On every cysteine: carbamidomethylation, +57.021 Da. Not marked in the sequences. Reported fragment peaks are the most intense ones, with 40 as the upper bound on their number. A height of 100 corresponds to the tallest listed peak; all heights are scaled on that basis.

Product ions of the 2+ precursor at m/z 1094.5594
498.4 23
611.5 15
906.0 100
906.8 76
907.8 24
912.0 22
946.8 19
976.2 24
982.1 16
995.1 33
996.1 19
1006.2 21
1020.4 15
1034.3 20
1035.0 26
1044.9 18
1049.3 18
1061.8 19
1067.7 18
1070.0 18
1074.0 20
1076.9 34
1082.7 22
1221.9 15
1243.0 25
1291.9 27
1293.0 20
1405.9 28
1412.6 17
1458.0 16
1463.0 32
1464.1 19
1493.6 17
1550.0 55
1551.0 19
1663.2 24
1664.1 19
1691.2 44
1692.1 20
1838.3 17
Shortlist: {"AVAGAGVLSGYDQM[+15.9949]QLIFFGK": "90%"}
Modified residues: oxidation on M14
Formula: C100H154N24O29S
Precursor mass error: +0.4 ppm
Matched intensity: 37%
Bonds covered: 9 of 20
From protein: ADP/ATP translocase (SELMODRAFT_230650, D8R367)
Location: 271-291
Taxon: Selaginella moellendorffii
Precursor neutral mass: 2187.104 Da
Residues the ladder does not order: A1-V7, Q13-L16, F19-K21
Fragment assignments: 1550.0 y13, 1691.2 b17, 1463.0 y12, 1405.9 y11, 1243.0 y10, 1663.2 y14, 498.4 y4, 1692.1 b17 M+1, 1061.8 b12, 1464.1 y12 M+1, 946.8 b11, 1551.0 y13 M+1, 1664.1 y14 M+1, 1838.3 b18, 611.5 y5

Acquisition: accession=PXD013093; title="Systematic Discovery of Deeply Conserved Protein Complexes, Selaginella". The specimen is from Selaginella moellendorffii. Conditions of this sample: run type: fraction series; material: green tissue; extract: native protein extract, size exclusion chromatography; fraction: SEC fraction 30. Proteins were proteolysed with trypsin. Spectra from Orbitrap Fusion Lumos. Expect fragment mass errors of up to 0.5 m/z.